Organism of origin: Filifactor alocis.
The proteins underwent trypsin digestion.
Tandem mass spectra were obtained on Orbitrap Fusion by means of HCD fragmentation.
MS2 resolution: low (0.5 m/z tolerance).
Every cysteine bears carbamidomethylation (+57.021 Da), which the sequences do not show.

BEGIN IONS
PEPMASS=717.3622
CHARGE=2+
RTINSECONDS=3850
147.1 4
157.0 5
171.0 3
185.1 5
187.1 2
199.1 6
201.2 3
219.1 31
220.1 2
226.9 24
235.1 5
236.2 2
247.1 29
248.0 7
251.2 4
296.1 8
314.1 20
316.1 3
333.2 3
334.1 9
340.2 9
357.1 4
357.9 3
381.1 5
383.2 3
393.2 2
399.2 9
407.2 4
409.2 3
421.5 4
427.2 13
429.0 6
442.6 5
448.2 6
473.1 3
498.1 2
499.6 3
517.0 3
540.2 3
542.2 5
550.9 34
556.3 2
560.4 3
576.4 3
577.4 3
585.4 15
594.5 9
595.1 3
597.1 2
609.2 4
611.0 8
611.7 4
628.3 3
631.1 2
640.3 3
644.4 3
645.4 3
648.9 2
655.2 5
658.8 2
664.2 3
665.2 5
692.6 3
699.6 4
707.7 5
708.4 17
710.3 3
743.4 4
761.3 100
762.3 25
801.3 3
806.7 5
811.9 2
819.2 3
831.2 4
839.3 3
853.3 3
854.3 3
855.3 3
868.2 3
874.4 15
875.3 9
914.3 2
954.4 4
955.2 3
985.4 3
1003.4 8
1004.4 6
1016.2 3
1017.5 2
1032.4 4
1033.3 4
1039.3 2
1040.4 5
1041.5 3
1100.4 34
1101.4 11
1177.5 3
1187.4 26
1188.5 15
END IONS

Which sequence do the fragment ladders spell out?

Precursor (2+) at m/z 717.3622: neutral mass 1432.710 Da.

The y ladder begins at 19.018 (water plus a proton) and is read from the C-terminus:
y1 147.1: +128.1 = K/Q
y ion 333.2: +186.1 = a gap that could be W, or A + D, or E + G, or S + V
y ion 448.2: +115.0 = D
y ion 664.2: +216.0 = a gap that could be D + T, or E + S
y ion 761.3: +97.1 = P
y ion 874.4: +113.1 = L/I
y ion 1003.4: +129.0 = E
y ion 1100.4: +97.0 = P
y ion 1187.4: +87.0 = S
The whole peptide (MH+) lies 246.3 above the last y ion, matching a gap that could be D + M, or F + V, or M(+15.99) + V

b ions: N-terminus first, starting mass one proton (1.007):
b2 247.1: +246.1 = a gap that could be D + M, or F + V, or M(+15.99) + V
b3 334.1: +87.0 = S
b ion 1188.5: +854.4 = an unread stretch
Whole peptide (MH+, less water) minus the last b ion: 227.2 = a gap that could be A + R, or K/Q + V, or L/I + N

Given the precursor mass, the b ion at 1188.5 and the y ion at 333.2 break bonds that are 87.0 apart: S
Given the precursor mass, the b ion at 1188.5 and the y ion at 147.1 break bonds that are 99.1 apart: V

Result: {246.1}SPELP{216.0}DSV(K/Q), incomplete where a mass is shown. Each L may be isoleucine.

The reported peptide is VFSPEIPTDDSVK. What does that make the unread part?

246.1 = VF (calculated 246.137)
216.0 = TD (calculated 216.075)
Whole peptide: calculated 1432.709 Da, measured 1432.710.

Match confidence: 0.99
Labelled peaks: y7 at 761.3, y10 at 1100.4, y10²⁺ at 550.9, a2 at 219.1, b2 at 247.1, y11 at 1187.4, y7 isotope at 762.3, precursor-H2O²⁺ at 708.4, y11-H2O²⁺ at 585.4, y8 at 874.4, b11 at 1188.5, b3 at 334.1, y11²⁺ at 594.5, y8 isotope at 875.3, y9 at 1003.4, y9 isotope at 1004.4, y4 at 448.2, b5-H2O at 542.2, b6-H2O at 655.2, y1 at 147.1, y3 at 333.2, b8-H2O at 853.3, y9-H2O at 985.4, y6 at 664.2